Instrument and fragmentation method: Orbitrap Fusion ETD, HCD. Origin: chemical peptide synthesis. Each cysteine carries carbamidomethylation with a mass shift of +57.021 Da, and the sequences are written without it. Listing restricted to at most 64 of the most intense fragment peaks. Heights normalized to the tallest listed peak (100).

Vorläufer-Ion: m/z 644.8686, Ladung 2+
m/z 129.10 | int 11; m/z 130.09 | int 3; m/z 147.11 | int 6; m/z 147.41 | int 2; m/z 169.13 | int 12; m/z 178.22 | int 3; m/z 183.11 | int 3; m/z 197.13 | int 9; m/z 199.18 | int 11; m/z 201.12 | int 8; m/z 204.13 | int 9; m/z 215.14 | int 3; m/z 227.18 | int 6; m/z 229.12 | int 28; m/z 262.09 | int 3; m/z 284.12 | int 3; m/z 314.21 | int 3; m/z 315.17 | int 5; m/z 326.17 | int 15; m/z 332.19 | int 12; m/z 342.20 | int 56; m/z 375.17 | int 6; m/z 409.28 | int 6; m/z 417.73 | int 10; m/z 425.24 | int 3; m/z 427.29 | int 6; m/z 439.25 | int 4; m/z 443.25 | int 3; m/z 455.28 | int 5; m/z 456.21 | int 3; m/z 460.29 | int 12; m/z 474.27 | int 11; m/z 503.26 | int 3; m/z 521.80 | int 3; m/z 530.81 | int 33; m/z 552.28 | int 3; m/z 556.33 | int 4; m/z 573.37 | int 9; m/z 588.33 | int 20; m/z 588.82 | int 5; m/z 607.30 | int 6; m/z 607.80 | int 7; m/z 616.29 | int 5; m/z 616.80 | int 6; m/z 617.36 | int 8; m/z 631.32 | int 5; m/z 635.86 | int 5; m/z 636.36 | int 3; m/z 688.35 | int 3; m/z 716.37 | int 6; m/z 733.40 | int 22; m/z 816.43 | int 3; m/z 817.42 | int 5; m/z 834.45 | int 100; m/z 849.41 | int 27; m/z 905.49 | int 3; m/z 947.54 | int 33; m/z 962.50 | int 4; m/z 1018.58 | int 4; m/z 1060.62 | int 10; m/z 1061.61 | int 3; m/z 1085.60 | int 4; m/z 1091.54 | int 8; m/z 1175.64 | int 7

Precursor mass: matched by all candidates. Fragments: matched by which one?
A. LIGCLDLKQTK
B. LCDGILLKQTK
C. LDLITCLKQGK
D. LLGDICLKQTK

C

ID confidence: 99%
Marked peaks: 834.45 is y7, 342.20 is b3, 947.54 is y8, 530.81 is y9 2+, 229.12 is b2, 733.40 is y6, 588.33 is y10 2+, 460.29 is y4, 332.19 is y3, 474.27 is y8 2+, 199.18 is LI-CO internal, 129.10 is y1-H2O, 1060.62 is y9, 417.73 is y7 2+, 197.13 is IT-H2O internal, 204.13 is y2, 573.37 is y5, 201.12 is a2, 1175.64 is y10, 375.17 is ITC internal, 147.11 is y1, 427.29 is a4, 227.18 is LI internal, 716.37 is b6, 817.42 is y7-NH3, 635.86 is parent-H2O 2+, 315.17 is y3-NH3, 455.28 is b4, 588.82 is y10 2+ isotope, 556.33 is b5, 1085.60 is b9, 816.43 is y7-H2O, 262.09 is TC internal, 521.80 is y9-H2O 2+, 636.36 is parent-NH3 2+, 443.25 is DLIT internal, 503.26 is TCLK internal, 130.09 is y1-NH3, 215.14 is IT internal